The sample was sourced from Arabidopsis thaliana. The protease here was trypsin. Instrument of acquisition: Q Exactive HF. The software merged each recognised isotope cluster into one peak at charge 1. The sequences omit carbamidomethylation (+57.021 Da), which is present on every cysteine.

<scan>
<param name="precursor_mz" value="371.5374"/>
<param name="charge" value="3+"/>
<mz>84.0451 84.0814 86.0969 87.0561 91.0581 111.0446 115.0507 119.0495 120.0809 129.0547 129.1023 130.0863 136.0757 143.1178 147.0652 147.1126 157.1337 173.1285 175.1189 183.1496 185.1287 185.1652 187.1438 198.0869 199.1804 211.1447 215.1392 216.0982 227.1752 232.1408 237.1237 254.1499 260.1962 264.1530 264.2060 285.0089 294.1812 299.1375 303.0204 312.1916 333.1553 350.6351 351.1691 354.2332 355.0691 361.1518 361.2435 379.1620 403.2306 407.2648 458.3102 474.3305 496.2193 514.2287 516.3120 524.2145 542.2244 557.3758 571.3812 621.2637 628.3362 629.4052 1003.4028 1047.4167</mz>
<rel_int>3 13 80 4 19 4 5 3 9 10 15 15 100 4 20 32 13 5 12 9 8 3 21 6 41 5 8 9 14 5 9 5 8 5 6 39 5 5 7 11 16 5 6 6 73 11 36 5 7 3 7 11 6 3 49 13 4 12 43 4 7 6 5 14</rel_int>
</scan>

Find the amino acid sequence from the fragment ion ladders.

A neutral mass of 1111.590 Da follows from the precursor at m/z 371.5374 with charge 3+.

y-ion ladder, read starting at the C-terminus, from H2O plus a proton (19.018):
y1 147.1126: +128.0948 = K
y2 260.1962: +113.0836 = L/I
y3 361.2435: +101.0473 = T
y4 474.3305: +113.0870 = L/I
y5 571.3812: +97.0507 = P
Last y ion to whole peptide (MH+): 541.22 = a gap, left open

b series, N-terminal end first, starting from the mass of a proton (1.007):
b(n) 115.0507: +114.0434 = a mass that would fit N, or G + G
b(n) 216.0982: +101.0475 = T
b(n) 379.1620: +163.0638 = Y
b(n) 542.2244: +163.0624 = Y

Partial sequence: [gap 114.0434]TYYPLTLK. I and L are not distinguished.

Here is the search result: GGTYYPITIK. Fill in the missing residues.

GG accounts for the 114.0434 gap (calc. 114.043).
The peptide's calculated mass is 1111.591 Da.

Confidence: high
Ion assignments:
imm(K-NH3)	84.0814
imm(L/I)	86.0969
a2	87.0561
b2	115.0507
y1-H2O	129.1023
y1-NH3	130.0863
imm(Y)	136.0757
y1	147.1126
int(PI-CO)	183.1496
int(IT-CO)	187.1438
b3-H2O	198.0869
int(PI)	211.1447
int(IT)	215.1392
b3	216.0982
y2	260.1962
int(PIT-H2O)	294.1812
int(PIT)	312.1916
a4	351.1691
b4-H2O	361.1518
y3	361.2435
b4	379.1620
y4	474.3305
a5	514.2287
b5-H2O	524.2145
b5	542.2244
y5	571.3812
b6-H2O	621.2637